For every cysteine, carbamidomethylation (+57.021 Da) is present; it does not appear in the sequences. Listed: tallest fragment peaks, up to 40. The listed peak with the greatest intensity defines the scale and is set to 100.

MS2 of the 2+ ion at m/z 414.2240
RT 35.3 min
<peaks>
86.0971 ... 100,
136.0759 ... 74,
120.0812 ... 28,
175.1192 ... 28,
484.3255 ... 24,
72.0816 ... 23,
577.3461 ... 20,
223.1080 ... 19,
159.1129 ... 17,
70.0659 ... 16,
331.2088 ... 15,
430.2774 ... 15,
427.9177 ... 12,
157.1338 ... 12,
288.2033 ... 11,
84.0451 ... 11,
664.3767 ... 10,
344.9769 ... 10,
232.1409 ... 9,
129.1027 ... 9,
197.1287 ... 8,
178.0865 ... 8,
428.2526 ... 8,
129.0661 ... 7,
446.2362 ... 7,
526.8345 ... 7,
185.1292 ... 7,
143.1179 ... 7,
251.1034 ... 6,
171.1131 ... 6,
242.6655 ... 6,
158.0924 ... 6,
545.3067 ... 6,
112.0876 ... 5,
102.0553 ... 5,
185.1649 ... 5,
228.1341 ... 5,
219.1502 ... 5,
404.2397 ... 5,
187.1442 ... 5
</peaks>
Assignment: YSFVGVR [firm, 99%]
Modified residues: none | Calculated mass: 826.4337 Da | Precursor mass error: -0.4 ppm | Explained intensity: 43% | Cleavages seen: 5 of 6 | Observed mass: 826.433 Da | Residues the ladder does not order: G5-V6
Assigned peaks:
  175.1192 y(1)
  331.2088 y(3)
  430.2774 y(4)
  577.3461 y(5)
  664.3767 y(6)
  251.1034 b(2)
  158.0924 y(1)-NH3
  223.1080 a(2)
  72.0816 immonium V
  112.0876 immonium R-NH3
  120.0812 immonium F
  136.0759 immonium Y

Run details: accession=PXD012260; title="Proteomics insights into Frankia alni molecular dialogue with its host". Source organism: Frankia alni ACN14a. Conditions of this sample: strain: ACN14a. For digestion, trypsin was used. For these measurements the instrument was Q Exactive.